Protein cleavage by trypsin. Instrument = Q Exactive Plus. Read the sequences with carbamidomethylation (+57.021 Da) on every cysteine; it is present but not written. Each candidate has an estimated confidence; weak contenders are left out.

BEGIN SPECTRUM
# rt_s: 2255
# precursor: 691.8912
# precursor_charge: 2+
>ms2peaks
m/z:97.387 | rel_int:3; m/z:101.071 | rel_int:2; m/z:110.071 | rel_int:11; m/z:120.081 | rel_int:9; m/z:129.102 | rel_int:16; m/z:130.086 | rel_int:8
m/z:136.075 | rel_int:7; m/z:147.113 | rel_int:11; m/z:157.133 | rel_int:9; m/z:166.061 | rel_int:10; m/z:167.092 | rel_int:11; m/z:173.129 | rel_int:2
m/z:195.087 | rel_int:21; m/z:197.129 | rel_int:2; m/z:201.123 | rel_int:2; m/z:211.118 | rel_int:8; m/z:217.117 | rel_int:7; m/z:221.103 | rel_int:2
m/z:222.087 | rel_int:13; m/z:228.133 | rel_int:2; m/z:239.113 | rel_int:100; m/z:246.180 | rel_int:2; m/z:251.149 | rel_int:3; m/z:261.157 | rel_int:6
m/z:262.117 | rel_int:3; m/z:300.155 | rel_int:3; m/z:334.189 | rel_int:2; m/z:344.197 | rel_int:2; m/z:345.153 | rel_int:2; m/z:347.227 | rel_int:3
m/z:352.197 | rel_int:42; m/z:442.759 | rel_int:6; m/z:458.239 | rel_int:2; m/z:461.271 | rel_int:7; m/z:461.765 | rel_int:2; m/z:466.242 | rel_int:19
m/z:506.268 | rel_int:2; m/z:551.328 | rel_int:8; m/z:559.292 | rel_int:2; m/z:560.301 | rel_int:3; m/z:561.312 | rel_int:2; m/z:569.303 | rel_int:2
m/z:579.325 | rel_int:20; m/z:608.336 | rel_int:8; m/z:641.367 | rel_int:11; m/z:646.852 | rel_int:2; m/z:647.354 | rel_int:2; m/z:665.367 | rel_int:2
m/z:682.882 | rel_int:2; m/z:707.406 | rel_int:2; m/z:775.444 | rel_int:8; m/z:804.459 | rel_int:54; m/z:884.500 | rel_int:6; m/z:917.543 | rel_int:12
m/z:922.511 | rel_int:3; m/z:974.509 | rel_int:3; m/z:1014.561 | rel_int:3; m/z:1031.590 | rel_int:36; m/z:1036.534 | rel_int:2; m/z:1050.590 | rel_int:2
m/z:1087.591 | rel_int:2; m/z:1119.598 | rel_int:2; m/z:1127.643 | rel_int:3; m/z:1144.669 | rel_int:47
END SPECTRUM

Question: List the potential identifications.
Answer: THLNLPVFNTVK, probability 0.99

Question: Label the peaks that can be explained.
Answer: y1 (147.113); y2 (246.180); y3 (347.227); y4 (461.271); y5 (608.336); y6 (707.406); y7 (804.459); y8 (917.543); y9 (1031.590); y10 (1144.669); y11²⁺ (641.367); b2 (239.113); b3 (352.197); b4 (466.242); b5 (579.325); b7 (775.444); b8 (922.511); b10²⁺ (569.303); y1-H2O (129.102); y1-NH3 (130.086); y9-NH3 (1014.561); y10-NH3 (1127.643); b2-H2O (221.103); b3-H2O (334.189); b5-H2O (561.312); b10-H2O (1119.598); b10-H2O²⁺ (560.301); a2 (211.118); a5 (551.328); precursor-H2O²⁺ (682.882); int. TV-CO (173.129); int. PV (197.129); int. TV (201.123); int. LN (228.133); int. HL (251.149); int. FN (262.117); int. PVF (344.197); int. PVFN (458.239); H immonium (110.071); F immonium (120.081)